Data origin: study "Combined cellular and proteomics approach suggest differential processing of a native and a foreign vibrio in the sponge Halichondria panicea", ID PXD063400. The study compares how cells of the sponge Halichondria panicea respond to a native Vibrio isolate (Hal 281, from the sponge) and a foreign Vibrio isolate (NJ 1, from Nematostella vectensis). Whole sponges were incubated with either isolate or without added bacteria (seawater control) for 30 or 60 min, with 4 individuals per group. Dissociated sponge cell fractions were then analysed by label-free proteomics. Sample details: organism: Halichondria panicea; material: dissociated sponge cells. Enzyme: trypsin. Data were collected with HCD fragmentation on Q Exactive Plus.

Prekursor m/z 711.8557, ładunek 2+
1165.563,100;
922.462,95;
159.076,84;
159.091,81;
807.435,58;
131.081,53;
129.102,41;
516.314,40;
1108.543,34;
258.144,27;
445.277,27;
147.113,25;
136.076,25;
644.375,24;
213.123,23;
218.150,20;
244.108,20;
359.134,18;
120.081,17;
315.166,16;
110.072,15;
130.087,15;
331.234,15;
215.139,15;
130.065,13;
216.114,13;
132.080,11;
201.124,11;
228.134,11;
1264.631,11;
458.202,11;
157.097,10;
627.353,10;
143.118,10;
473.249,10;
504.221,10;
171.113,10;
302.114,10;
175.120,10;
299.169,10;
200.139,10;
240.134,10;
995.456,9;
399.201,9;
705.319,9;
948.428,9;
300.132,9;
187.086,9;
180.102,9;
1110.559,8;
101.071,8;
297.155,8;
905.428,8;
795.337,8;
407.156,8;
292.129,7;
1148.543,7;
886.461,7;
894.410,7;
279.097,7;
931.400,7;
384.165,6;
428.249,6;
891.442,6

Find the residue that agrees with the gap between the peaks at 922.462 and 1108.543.
The spacing comes out at 186.081. That corresponds to tryptophan (W), residue mass 186.079.

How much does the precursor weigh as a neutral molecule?
It is 1421.697 Da, since (m/z − 1.00728) × 2 gives that value.

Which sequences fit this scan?
SAVGWDYQANLAK, probability 99%

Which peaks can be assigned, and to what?
Imm-Q (101.07) | y1-H2O+ (129.10) | y1-NH3+ (130.09) | a2+ (131.08) | Imm-Y (136.08) | internal AV-CO (143.12) | y1+ (147.11) | internal VG (157.10) | b2+ (159.08) | Imm-W (159.09) | internal AV (171.11) | y2-H2O+ (200.14) | y2-NH3+ (201.12) | internal GW-CO (216.11) | y2+ (218.15) | internal NL (228.13) | b3-H2O+ (240.13) | internal GW (244.11) | b3+ (258.14) | internal DY (279.10) | internal YQ (292.13) | b4-H2O+ (297.16) | internal ANL (299.17) | internal WD (302.11) | b4+ (315.17) | y3+ (331.23) | internal GWD (359.13) | internal DYQ (407.16) | y4-NH3+ (428.25) | y4+ (445.28) | internal VGWD (458.20) | y5+ (516.31) | y6+ (644.38) | y7+ (807.44) | y8-NH3+ (905.43) | y8+ (922.46) | y9+ (1108.54) | y10-NH3+ (1148.54) | y10+ (1165.56) | y11+ (1264.63)

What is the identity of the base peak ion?
m/z 1165.563 corresponds to y10+, i.e. the last 10 residues (GWDYQANLAK), charge 1+.

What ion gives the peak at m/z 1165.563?
m/z 1165.563 is y10+: the last 10 residues (GWDYQANLAK), charge 1+.

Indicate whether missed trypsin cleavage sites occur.
Missed sites: 0.